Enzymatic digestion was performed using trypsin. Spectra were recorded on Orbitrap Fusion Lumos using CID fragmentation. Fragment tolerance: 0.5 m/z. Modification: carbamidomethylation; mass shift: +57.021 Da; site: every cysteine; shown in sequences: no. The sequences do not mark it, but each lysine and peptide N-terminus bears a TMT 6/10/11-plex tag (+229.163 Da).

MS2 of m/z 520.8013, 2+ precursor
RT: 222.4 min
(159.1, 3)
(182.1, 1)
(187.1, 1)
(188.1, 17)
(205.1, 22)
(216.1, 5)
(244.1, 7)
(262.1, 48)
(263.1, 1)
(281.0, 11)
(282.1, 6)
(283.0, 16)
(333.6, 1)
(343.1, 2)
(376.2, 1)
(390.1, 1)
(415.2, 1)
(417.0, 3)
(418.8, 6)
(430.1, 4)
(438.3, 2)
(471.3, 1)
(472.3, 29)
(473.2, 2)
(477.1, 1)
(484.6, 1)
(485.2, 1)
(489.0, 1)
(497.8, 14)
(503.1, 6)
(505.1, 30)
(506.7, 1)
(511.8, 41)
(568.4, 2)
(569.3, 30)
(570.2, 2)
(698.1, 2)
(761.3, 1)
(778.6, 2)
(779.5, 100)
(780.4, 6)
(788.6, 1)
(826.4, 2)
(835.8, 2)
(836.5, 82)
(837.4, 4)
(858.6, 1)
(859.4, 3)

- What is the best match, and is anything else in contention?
  IEPPLGW
ID confidence: 0.95

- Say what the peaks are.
  779.5 -> b5, 836.5 -> b6, 262.1 -> y2, 511.8 -> prec-H2O++, 569.3 -> y5 or b3, 472.3 -> y4 or b2, 205.1 -> y1, 188.1 -> y1-NH3, 244.1 -> y2-H2O, 780.4 -> b5 M+1, 837.4 -> b6 M+1, 159.1 -> W immonium, 343.1 -> b1

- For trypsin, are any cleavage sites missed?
  No, none.

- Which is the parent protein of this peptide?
  Nodal modulator 1 (Nomo1, D3ZSA9), residues 84 to 90.